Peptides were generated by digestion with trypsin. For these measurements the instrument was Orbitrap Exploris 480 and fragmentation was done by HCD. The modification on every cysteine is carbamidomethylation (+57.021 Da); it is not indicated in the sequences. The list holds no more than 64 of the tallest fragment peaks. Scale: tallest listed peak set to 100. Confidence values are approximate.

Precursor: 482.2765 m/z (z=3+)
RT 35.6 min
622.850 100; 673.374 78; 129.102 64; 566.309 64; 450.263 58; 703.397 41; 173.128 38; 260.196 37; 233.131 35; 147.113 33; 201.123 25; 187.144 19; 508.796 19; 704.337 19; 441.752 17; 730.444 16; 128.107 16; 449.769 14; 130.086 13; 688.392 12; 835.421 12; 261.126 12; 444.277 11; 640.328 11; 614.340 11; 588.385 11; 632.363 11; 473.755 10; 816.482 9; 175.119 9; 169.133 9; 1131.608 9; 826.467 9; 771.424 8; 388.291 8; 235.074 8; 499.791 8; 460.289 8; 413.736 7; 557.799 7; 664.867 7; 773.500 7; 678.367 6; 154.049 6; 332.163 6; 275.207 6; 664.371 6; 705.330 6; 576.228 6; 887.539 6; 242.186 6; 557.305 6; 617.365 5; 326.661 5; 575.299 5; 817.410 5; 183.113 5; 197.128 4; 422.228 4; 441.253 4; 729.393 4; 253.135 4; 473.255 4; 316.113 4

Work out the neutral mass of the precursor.
1443.808 Da. Working: subtract the proton mass 1.00728 from the m/z, then multiply by 3.

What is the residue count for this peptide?
It has 13 residues.

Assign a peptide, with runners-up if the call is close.
VTIDENGKKTIAR, firm

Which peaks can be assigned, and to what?
173.128 → a2
175.119 → y1
183.113 → b2-H2O
201.123 → b2
444.277 → y8++
460.289 → y4
499.791 → y9-H2O++
508.796 → y9++
557.305 → y10-H2O++
557.799 → y10-NH3++
566.309 → y10++
588.385 → y5
614.340 → y11-NH3++
622.850 → y11++
664.371 → y12-H2O++
664.867 → y12-NH3++
673.374 → y12++
773.500 → y7
887.539 → y8
1131.608 → y10

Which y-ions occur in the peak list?
y1, y4, y5, y7, y8, y9, y10, y11 and y12.